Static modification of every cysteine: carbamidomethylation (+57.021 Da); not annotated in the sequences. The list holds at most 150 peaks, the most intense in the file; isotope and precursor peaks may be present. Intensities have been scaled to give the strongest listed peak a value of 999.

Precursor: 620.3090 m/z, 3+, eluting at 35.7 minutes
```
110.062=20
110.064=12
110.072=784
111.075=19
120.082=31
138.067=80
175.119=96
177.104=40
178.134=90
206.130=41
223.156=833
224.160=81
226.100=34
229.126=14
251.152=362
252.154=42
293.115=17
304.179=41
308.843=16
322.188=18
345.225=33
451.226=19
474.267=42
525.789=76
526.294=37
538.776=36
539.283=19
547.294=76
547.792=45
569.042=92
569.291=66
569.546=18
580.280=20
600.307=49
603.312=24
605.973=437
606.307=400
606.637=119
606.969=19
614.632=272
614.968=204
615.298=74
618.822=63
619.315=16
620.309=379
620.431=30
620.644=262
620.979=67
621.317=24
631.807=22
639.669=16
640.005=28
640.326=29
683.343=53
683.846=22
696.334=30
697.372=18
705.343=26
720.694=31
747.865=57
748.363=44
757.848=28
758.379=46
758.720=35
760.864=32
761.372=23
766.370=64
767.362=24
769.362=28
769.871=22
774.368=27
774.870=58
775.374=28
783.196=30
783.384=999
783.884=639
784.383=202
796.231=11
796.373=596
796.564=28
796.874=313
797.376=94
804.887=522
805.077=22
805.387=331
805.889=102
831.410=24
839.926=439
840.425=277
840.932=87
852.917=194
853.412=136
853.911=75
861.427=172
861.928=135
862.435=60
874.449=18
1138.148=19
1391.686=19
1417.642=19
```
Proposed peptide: HIAEEADRK[+43.0058]YEEVAR (85%); or other (15%)
Mods: carbamylation on K9
Chemical formula: C78H123N25O28
Intensity explained: 57%
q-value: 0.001
Precursor neutral mass: 1857.905 Da
Fragment ions:
223.156 → a2
110.072 → imm(H)
796.373 → y13-NH3++
804.887 → y13++
620.309 → parent+++
251.152 → b2
805.387 → y13++ 13C
796.874 → y13-NH3++ 13C
614.632 → parent-NH3+++
620.644 → parent+++ 13C
614.968 → parent-NH3+++ 13C
852.917 → y14-NH3++
861.427 → y14++
853.412 → y14-NH3++ 13C
861.928 → y14++ 13C
805.889 → y13++ 13C2
175.119 → y1
797.376 → y13-NH3++ 13C2
224.160 → a2 13C
547.294 → y8++
853.911 → y14-NH3++ 13C2
615.298 → parent-NH3+++ 13C2
620.979 → parent+++ 13C2
766.370 → y6
862.435 → y14++ 13C2
547.792 → y8++ 13C
474.267 → y4
252.154 → b2 13C
304.179 → b3-H2O
538.776 → y8-NH3++
345.225 → y3
760.864 → y12-NH3++
696.334 → y11-NH3++
640.326 → y10++
769.362 → y12++
757.848 → b12++
621.317 → parent+++ 13C3
603.312 → y5
761.372 → y12-NH3++ 13C
631.807 → y10-NH3++
769.871 → y12++ 13C
580.280 → b5
111.075 → imm(H) 13C
451.226 → b4
322.188 → b3
293.115 → internal-YE
229.126 → y2-NH3

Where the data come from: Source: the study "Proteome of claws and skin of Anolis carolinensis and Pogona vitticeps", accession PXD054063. Organisms in this study: Anolis carolinensis and Pogona vitticeps. Conditions of this sample: material: back skin. Proteins were proteolysed with trypsin. The instrument in this experiment was Orbitrap Exploris 480; ions were fragmented by HCD.